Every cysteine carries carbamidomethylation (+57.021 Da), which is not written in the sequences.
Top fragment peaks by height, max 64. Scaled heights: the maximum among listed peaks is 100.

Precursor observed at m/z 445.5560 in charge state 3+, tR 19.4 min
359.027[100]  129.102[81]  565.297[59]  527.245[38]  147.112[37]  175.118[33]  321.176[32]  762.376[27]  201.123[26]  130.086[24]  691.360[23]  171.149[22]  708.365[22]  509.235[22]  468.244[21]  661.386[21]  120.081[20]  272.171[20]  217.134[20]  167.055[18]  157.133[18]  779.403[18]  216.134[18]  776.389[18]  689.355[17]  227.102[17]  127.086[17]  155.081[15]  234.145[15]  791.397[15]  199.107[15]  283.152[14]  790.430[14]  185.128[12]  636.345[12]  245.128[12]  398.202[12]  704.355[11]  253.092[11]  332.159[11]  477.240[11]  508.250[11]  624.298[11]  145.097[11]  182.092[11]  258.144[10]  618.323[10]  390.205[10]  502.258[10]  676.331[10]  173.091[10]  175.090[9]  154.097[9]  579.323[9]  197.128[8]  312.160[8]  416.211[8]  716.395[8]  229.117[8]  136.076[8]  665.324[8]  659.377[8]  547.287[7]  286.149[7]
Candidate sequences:
- QASKEPEPFSSK: firm
PTMs: none; Elemental formula: C58H91N15O21; Mass error: -3.9 ppm; Matched intensity: 38%; Protein: Uncharacterized protein CXorf49 homolog (Q9D454); Protein positions: 262-273; Observed mass: 1333.646 Da
What each peak is:
120.081,imm F
129.102,y1-H2O
130.086,y1-NH3
147.112,y1
182.092,b2-H2O
216.134,y2-H2O
234.145,y2
283.152,y5 2+
312.160,b6-H2O 2+
321.176,y3
332.159,internal PFS
398.202,b4-NH3
416.211,internal ASKE
468.244,y4
527.245,b5-NH3
547.287,y5-H2O
565.297,y5
624.298,b6-NH3
676.331,y6-H2O
791.397,y7

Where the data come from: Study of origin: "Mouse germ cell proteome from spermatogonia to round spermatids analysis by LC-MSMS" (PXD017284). Sample: Mus musculus. Sample details: material: male germ cells; time: round spermatids; fraction: fraction 1. The sample was digested using trypsin. Recorded with HCD fragmentation (instrument: Q Exactive HF).